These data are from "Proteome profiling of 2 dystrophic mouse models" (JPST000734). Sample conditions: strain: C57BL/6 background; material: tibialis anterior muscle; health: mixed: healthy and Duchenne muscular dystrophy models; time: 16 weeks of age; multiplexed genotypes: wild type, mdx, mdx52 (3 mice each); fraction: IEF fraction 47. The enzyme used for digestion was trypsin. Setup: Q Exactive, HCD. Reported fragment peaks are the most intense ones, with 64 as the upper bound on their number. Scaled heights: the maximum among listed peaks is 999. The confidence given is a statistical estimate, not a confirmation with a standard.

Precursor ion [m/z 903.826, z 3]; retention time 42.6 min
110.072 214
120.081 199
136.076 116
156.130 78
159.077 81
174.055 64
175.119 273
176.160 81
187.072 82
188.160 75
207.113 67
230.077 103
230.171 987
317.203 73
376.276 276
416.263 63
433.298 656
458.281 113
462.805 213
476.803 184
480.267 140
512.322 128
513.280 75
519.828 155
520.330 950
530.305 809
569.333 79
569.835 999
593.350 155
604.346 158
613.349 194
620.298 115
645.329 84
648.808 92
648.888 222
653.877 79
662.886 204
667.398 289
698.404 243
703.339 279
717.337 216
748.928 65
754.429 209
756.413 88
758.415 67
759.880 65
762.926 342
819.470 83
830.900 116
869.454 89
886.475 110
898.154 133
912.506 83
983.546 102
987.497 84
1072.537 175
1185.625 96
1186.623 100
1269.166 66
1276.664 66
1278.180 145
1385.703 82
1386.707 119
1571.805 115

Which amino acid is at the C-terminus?
The residue is arginine (R).

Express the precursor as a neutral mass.
Mass (neutral) 2708.456 Da, computed as (m/z − 1.00728) × 3.

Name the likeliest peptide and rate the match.
[TMT6plex]-K[Succinyl]K[TMT6plex]HADSVAELGEQIDNLQR, probability 90%

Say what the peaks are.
[(110.072, "imm H"), (159.077, "int AD-28"), (175.119, "y1"), (187.072, "int AD"), (230.077, "int DN"), (230.171, "intact tag"), (416.263, "y3"), (458.281, "b1"), (476.803, "b3(2+)"), (512.322, "b4(2+)"), (513.280, "y4-17"), (530.305, "y4"), (569.835, "b5(2+)"), (604.346, "b6-18(2+)"), (613.349, "b6(2+)"), (645.329, "y5"), (653.877, "b7-18(2+)"), (662.886, "b7(2+)"), (698.404, "b8(2+)"), (758.415, "y6"), (762.926, "b9(2+)"), (819.470, "b10(2+)"), (869.454, "y7-17"), (886.475, "y7"), (898.154, "precursor-17(3+)"), (912.506, "b12(2+)"), (1072.537, "y9"), (1185.625, "y10"), (1186.623, "y10 13C"), (1385.703, "y12"), (1386.707, "y12 13C"), (1571.805, "y14")]

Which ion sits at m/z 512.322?
The identity of the m/z 512.322 peak is b4(2+): the first 4 residues (KKHA), charge 2+.

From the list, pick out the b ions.
b1, b3, b4, b5, b6, b7, b8, b9, b10 and b12.

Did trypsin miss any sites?
missed=1; after K2.